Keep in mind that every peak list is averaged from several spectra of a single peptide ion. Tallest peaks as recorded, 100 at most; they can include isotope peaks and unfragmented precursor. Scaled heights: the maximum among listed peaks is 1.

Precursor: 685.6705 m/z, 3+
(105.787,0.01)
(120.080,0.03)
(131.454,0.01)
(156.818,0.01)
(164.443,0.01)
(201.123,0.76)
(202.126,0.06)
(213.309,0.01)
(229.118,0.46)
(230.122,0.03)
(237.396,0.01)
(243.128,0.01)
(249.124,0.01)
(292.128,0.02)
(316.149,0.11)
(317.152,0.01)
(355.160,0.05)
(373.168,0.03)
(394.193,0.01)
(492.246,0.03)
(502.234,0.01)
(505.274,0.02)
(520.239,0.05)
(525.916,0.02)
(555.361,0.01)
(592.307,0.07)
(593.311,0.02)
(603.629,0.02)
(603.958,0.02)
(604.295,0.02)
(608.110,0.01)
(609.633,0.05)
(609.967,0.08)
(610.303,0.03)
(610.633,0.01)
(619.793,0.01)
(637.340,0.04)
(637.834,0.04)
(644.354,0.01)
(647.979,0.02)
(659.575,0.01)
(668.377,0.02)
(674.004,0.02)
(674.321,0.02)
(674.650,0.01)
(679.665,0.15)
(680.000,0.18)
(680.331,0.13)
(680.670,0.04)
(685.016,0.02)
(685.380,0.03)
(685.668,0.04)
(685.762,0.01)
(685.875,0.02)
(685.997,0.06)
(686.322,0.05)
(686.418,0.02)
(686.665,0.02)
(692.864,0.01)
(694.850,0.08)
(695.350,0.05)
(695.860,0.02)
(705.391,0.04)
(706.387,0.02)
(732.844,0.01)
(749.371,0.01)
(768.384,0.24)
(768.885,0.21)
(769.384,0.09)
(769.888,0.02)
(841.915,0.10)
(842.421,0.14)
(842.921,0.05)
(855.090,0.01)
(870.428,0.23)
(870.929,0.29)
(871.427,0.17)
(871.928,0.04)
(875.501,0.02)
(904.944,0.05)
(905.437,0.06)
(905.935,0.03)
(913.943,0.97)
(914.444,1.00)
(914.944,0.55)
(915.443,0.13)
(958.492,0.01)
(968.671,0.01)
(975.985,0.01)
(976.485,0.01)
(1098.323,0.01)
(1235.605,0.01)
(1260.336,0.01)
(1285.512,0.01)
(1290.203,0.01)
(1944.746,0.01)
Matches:
#1 DLSGFFDNHFGLISPNFK: 0.99
Mods: none
Elemental formula: C97H135N23O27
Bond coverage: 10 of 17
Protein: Fibrinogen alpha chain (Fga, E9PV24)
Ions assigned: y4 at 505.274; y5 at 592.307; y6 at 705.391; y8 at 875.501; y11(2+) at 637.340; y12(2+) at 694.850; y13(2+) at 768.384; y14(2+) at 841.915; y15(2+) at 870.428; y16(2+) at 913.943; y16(3+) at 609.633; b2 at 229.118; b3 at 316.149; b4 at 373.168; b5 at 520.239; y16-H2O(2+) at 904.944; y16-NH3(2+) at 905.437; b4-H2O at 355.160; a2 at 201.123; a5 at 492.246; parent-H2O(3+) at 679.665; parent(3+) at 685.668; internal-SGF at 292.128; imm F at 120.080; a2 13C at 202.126; b2 13C at 230.122; b3 13C at 317.152; y5 13C at 593.311; y16(3+) 13C at 609.967; y16(3+) 13C2 at 610.303; y16(3+) 13C3 at 610.633; y11(2+) 13C at 637.834; parent-H2O(3+) 13C at 680.000; parent-H2O(3+) 13C2 at 680.331; parent-H2O(3+) 13C3 at 680.670; parent(3+) 13C at 685.997; parent(3+) 13C2 at 686.322; parent(3+) 13C3 at 686.665; y12(2+) 13C at 695.350; y12(2+) 13C2 at 695.860; y6 13C at 706.387; y13(2+) 13C at 768.885; y13(2+) 13C2 at 769.384; y13(2+) 13C3 at 769.888; y14(2+) 13C at 842.421; y14(2+) 13C2 at 842.921; y15(2+) 13C at 870.929; y15(2+) 13C2 at 871.427; y15(2+) 13C3 at 871.928; y16-NH3(2+) 13C at 905.935; y16(2+) 13C at 914.444; y16(2+) 13C2 at 914.944; y16(2+) 13C3 at 915.443

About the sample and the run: The sample was prepared from Mus musculus. Spectra were acquired by HCD fragmentation.